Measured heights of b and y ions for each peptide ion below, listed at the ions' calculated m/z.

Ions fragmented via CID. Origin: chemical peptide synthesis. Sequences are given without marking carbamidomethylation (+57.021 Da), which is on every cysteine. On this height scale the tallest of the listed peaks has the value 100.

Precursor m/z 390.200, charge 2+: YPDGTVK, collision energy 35
147.113 10 y(1)
246.181 1 y(2)
261.123 13 b(2)
308.669 60 y(6)²⁺
376.150 4 b(3)
404.250 7 y(4)
519.277 48 y(5)
616.330 100 y(6)
633.288 6 b(6)

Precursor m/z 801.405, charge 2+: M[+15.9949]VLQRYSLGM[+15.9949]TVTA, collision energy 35
360.195 4 b(3)
391.219 4 y(4)
488.254 8 b(4)
532.781 1 b(9)²⁺
538.254 3 y(5)
557.782 3 y(10)²⁺
595.276 16 y(6)
606.299 13 b(10)²⁺
644.355 11 b(5)
656.823 25 b(11)²⁺
678.353 5 y(12)²⁺
706.357 56 b(12)²⁺
708.360 25 y(7)
727.887 5 y(13)²⁺
756.881 100 b(13)²⁺
807.418 10 b(6)
894.450 28 b(7)
958.455 9 y(9)
1007.534 53 b(8)
1064.556 8 b(9)
1114.556 6 y(10)
1211.591 19 b(10)
1242.615 5 y(11)
1312.639 5 b(11)
1355.699 3 y(12)
1411.707 6 b(12)

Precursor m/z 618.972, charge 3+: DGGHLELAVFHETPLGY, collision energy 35
182.081 3 y(1)
239.103 10 y(2)
240.614 1 b(5)²⁺
449.239 22 y(4)
703.839 41 b(13)²⁺
752.365 1 b(14)²⁺
808.907 100 b(15)²⁺
837.418 47 b(16)²⁺

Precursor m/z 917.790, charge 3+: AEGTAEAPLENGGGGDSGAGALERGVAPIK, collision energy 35
357.250 1 y(3)
359.156 1 b(4)
428.287 1 y(4)
430.193 1 b(5)
559.236 2 b(6)
584.377 2 y(6)
630.273 5 b(7)
663.380 3 y(14)²⁺
720.894 1 y(15)²⁺
727.326 2 b(8)
740.478 2 y(7)
749.405 1 y(16)²⁺
777.915 2 y(17)²⁺
806.426 2 y(18)²⁺
834.937 5 y(19)²⁺
840.410 3 b(9)
891.958 8 y(20)²⁺
956.480 6 y(21)²⁺
969.452 2 b(10)
982.604 2 y(9)
1013.022 2 y(22)²⁺
1053.641 1 y(10)
1061.548 100 y(23)²⁺
1083.495 5 b(11)
1084.496 2 b(24)²⁺
1097.067 43 y(24)²⁺
1110.663 1 y(11)
1113.007 3 b(25)²⁺
1161.588 28 y(25)²⁺
1162.541 3 b(26)²⁺
1197.538 15 b(13)
1198.060 3 b(27)²⁺
1247.630 3 y(27)²⁺
1254.560 2 b(14)
1276.141 4 y(28)²⁺
1303.128 1 b(29)²⁺
1325.754 2 y(14)

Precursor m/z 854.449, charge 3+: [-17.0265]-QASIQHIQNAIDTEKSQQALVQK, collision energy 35
244.166 3 y(4)²⁺
275.171 4 y(2)
279.684 1 y(5)²⁺
324.659 3 b(6)²⁺
343.713 3 y(6)²⁺
374.240 10 y(3)
381.201 3 b(7)²⁺
383.193 8 b(4)
445.230 4 b(8)²⁺
451.259 2 y(8)²⁺
487.324 9 y(4)
502.251 7 b(9)²⁺
511.251 4 b(5)
515.306 15 y(9)²⁺
537.770 22 b(10)²⁺
558.361 13 y(5)
579.828 8 y(10)²⁺
594.312 6 b(11)²⁺
630.351 28 y(11)²⁺
648.310 24 b(6)
686.420 8 y(6)
687.865 14 y(12)²⁺
702.349 11 b(13)²⁺
744.407 8 y(13)²⁺
761.394 27 b(7)
766.871 12 b(14)²⁺
779.925 9 y(14)²⁺
814.478 8 y(7)
830.918 10 b(15)²⁺
836.947 100 y(15)²⁺
874.434 4 b(16)²⁺
889.453 23 b(8)
900.976 14 y(16)²⁺
901.510 45 y(8)
938.463 6 b(17)²⁺
957.518 47 y(17)²⁺
1002.493 11 b(18)²⁺
1003.496 22 b(9)
1026.048 47 y(18)²⁺
1029.605 25 y(9)
1038.011 10 b(19)²⁺
1074.533 30 b(10)
1090.077 12 y(19)²⁺
1094.553 16 b(20)²⁺
1144.088 3 b(21)²⁺
1146.619 2 y(20)²⁺
1158.648 6 y(10)
1187.617 33 b(11)
1190.135 11 y(21)²⁺
1208.117 5 b(22)²⁺
1225.654 2 y(22)²⁺
1259.695 5 y(11)
1302.644 27 b(12)
1374.722 8 y(12)
1403.691 4 b(13)
1487.806 1 y(13)
1532.734 14 b(14)

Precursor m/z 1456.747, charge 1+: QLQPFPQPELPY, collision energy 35
614.330 2 b(5)
618.313 27 y(5)
711.382 3 b(6)
839.441 16 b(7)
843.425 63 y(7)
990.493 3 y(8)
1065.536 10 b(9)
1087.546 100 y(9)
1178.620 70 b(10)
1215.604 15 y(10)
1275.673 5 b(11)